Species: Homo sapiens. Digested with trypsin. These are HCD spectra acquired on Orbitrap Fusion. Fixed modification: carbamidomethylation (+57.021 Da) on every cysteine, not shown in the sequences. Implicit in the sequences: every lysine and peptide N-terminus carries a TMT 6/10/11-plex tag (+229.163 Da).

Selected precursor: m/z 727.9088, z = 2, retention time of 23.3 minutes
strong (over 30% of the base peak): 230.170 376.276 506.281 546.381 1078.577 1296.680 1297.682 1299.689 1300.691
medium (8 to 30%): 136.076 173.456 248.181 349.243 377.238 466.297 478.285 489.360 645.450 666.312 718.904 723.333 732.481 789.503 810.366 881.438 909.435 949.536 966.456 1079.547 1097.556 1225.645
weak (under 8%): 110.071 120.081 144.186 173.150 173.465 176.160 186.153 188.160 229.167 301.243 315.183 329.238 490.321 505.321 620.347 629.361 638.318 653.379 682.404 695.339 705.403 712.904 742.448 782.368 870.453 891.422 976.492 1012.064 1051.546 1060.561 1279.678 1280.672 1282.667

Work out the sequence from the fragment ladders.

Precursor m/z 727.9088, charge 2+, neutral mass 1453.803 Da.

Starting from water plus a proton (19.018), the y series reads from the C-terminus:
y1 376.276: +357.258 = K(+229.16)
y2 489.360: +113.084 = L/I
y3 546.381: +57.021 = G
y4 645.450: +99.069 = V
y5 732.481: +87.031 = S
y6 789.503: +57.022 = G
y7 949.536: +160.033 = C(+57.02)
y8 1078.577: +129.041 = E
Last y -> MH+ (whole peptide): 376.23 = F with the terminal +229.16

b series, read from the N-terminus, starting from a proton (1.007):
b1 377.238: +376.231 = F with the terminal +229.16
b2 506.281: +129.043 = E
b3 666.312: +160.031 = C(+57.02)
b4 723.333: +57.021 = G
b5 810.366: +87.033 = S
b6 909.435: +99.069 = V
b7 966.456: +57.021 = G
b8 1079.547: +113.091 = L/I
MH+ - H2O - last b ion: 357.25 = K(+229.16)

The matched peptide is FECGSVGLK, calculated mass 1453.800 Da. The steps do not tell L from I, so the letters chosen there are not shown by the ladders.

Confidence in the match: 99%
Peaks accounted for:
376.28,y1+
489.36,y2+
546.38,y3+
645.45,y4+
732.48,y5+
789.50,y6+
949.54,y7+
1078.58,y8+
377.24,b1+
506.28,b2+
666.31,b3+
723.33,b4+
810.37,b5+
909.44,b6+
966.46,b7+
1079.55,b8+
1060.56,y8-H2O+
891.42,b6-H2O+
349.24,a1+
478.29,a2+
638.32,a3+
695.34,a4+
782.37,a5+
881.44,a6+
1051.55,a8+
718.90,precursor-H2O++
120.08,immonium F
230.17,tag ion